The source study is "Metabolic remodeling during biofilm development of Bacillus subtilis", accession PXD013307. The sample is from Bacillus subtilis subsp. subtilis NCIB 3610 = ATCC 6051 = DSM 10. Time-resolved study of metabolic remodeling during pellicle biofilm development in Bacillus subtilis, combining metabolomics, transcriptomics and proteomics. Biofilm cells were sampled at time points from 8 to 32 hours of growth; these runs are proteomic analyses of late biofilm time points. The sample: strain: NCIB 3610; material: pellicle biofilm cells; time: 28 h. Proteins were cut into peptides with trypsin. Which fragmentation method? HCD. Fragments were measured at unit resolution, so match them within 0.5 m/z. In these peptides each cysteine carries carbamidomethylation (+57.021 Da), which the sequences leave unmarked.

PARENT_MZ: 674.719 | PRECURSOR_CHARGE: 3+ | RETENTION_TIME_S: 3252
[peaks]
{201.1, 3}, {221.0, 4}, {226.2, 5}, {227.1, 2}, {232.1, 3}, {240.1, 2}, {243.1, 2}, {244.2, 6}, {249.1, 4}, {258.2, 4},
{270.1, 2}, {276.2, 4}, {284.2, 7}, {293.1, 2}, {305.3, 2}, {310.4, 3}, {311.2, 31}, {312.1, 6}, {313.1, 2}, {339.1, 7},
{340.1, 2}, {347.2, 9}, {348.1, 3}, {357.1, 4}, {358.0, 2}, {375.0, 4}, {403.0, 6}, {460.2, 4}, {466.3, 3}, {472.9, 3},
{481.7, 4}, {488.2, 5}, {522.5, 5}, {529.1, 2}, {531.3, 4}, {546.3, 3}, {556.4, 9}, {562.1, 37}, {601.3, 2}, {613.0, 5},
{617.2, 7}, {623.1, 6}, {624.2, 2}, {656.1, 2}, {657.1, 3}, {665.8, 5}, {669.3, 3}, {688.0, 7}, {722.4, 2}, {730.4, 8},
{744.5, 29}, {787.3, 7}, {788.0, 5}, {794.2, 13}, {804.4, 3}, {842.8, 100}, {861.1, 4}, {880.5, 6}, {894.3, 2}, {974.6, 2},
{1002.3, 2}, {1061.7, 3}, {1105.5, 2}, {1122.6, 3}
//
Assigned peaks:
b3 226.2
y2-H2O 258.2
y2 276.2
a4 311.2
b4 339.1
y3 347.2
y4 460.2
y15-H2O³⁺ or y15-NH3³⁺ 556.4
y15³⁺ 562.1
y12²⁺ 688.0
y6 722.4
y13²⁺ 744.5
y14²⁺ 794.2
b8 804.4
y15²⁺ 842.8
y8 880.5
Peptide call: (-17.03)-QGGIPVIRPLQGTVYLAEK (prob. 0.99)
Elemental formula: C93H152N24O26
Calculated mass: 2021.1310 Da
Matched intensity: 61%
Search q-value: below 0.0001
Protein: Uncharacterized protein YjjA (yjjA, O34394)
Position in protein: 28-46
Organism: Bacillus subtilis
Neutral mass: 2021.135 Da
Order not fixed by the main ion series: Q1-G3, P9-Q11, G12-T13, V14-Y15, E18-K19